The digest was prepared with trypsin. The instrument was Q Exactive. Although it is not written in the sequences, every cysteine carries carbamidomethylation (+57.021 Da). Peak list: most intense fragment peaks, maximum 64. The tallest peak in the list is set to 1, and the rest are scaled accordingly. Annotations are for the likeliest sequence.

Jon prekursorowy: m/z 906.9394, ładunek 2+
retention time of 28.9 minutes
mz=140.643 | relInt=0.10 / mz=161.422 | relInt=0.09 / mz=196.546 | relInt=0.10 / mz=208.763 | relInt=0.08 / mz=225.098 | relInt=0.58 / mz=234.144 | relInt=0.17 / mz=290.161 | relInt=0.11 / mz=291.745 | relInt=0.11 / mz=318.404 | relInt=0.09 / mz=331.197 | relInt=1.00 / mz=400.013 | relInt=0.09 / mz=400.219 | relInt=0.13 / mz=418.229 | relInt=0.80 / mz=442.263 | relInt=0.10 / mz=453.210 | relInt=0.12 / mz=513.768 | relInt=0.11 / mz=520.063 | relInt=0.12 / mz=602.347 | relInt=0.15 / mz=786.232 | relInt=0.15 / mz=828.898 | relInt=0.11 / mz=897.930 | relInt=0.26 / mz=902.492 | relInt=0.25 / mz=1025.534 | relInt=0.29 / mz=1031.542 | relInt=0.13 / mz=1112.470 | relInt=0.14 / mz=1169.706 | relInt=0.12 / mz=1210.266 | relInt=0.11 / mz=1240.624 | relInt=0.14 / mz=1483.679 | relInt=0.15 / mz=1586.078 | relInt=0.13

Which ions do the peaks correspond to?
234.144 [y2 +SK], 331.197 [y3 +P], 418.229 [y4 +S], 602.347 [y6 +AI], 902.492 [y10], 1031.542 [y11 +E], 225.098 [b2 +HS], 453.210 [b4 +LD], 400.219 [y4-18], 897.930 [prec-18^2+]

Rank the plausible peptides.
1. HSLDTNNEGGSVAISPSK [0.99]

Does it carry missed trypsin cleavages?
Missed sites: 0.

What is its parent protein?
pancreatic elastase II (LOC115584397, A0A671X997), residues 88 to 105 (not unique: other genes encoding it, 1).